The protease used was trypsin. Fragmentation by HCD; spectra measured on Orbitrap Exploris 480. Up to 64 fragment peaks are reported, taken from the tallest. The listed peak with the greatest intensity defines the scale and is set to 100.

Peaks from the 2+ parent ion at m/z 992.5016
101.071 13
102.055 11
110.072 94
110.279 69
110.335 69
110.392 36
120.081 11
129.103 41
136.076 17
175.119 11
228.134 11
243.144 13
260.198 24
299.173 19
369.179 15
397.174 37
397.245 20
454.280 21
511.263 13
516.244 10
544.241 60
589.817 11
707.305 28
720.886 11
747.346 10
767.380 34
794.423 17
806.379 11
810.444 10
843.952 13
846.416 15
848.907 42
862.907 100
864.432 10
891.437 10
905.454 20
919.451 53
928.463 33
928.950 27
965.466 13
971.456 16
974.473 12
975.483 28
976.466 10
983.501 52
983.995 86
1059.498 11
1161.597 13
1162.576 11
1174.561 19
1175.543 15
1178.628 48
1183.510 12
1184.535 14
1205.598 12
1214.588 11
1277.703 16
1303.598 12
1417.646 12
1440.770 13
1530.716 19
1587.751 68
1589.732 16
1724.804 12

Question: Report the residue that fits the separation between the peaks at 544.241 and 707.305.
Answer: With a residue mass of 163.063, tyrosine (Y) matches the gap of 163.064.

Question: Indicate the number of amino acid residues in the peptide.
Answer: 17 residues in total.

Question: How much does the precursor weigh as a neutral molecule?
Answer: Neutral mass = 2 × (m/z − 1.00728) = 1982.989 Da.

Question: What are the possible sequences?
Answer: (-17.03)-QGEVFYVPRDENLGHLK (0.99)

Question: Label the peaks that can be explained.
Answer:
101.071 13 Imm-Q
102.055 11 Imm-E
110.072 94 Imm-H
110.279 69 ?
110.335 69 ?
110.392 36 ?
120.081 11 Imm-F
129.103 41 y1-H2O
136.076 17 Imm-Y
175.119 11 ?
228.134 11 NL internal
243.144 13 ?
260.198 24 y2
299.173 19 ?
369.179 15 a4
397.174 37 b4
397.245 20 ?
454.280 21 y4
511.263 13 ?
516.244 10 a5
544.241 60 b5
589.817 11 y10++
707.305 28 b6
720.886 11 y12++
747.346 10 ?
767.380 34 ?
794.423 17 y13++
806.379 11 b7
810.444 10 y7
843.952 13 y14++
846.416 15 ?
848.907 42 ?
862.907 100 b15++
864.432 10 ?
891.437 10 ?
905.454 20 ?
919.451 53 b16++
928.463 33 y16-NH3++
928.950 27 ?
965.466 13 ?
971.456 16 ?
974.473 12 ?
975.483 28 ?
976.466 10 ?
983.501 52 precursor-H2O++
983.995 86 precursor-NH3++
1059.498 11 ?
1161.597 13 y10-NH3
1162.576 11 ?
1174.561 19 b10
1175.543 15 ?
1178.628 48 y10
1183.510 12 ?
1184.535 14 ?
1205.598 12 ?
1214.588 11 ?
1277.703 16 y11
1303.598 12 b11
1417.646 12 b12
1440.770 13 y12
1530.716 19 b13
1587.751 68 b14
1589.732 16 ?
1724.804 12 b15

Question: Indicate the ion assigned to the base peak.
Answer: Identity of m/z 862.907: b15++ - the first 15 residues (QGEVFYVPRDENLGH), charge 2+.

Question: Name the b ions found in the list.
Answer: b4, b5, b6, b7, b10, b11, b12, b13, b14, b15 and b16.